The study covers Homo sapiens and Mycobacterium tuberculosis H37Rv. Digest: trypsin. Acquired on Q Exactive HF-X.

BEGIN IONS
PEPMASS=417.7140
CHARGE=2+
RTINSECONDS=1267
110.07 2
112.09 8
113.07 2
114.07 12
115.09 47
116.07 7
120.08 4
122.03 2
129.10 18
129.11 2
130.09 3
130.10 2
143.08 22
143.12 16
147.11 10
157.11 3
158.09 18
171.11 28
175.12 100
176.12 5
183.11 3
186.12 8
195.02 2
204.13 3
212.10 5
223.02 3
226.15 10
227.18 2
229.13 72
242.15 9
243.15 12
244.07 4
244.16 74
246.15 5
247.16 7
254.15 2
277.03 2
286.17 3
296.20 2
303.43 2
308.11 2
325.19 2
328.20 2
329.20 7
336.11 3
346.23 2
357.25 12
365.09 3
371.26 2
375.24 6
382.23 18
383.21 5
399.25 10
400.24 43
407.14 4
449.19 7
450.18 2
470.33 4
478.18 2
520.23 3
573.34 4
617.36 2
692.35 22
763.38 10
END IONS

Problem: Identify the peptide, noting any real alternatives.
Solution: {"AAC(cys)LLPK": "high, 90%"}

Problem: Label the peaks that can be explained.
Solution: y1 (147.11); y2 (244.16); y3 (357.25); y4 (470.33); y5 (692.35); y6 (763.38); b2 (143.08); b3 (365.09); b4 (478.18); y1-H2O (129.10); y1-NH3 (130.09); y2-H2O (226.15); a2 (115.09); a4 (450.18); AC(cys)L internal (407.14); C(cys)LL internal (449.19); AC(cys)LL internal (520.23)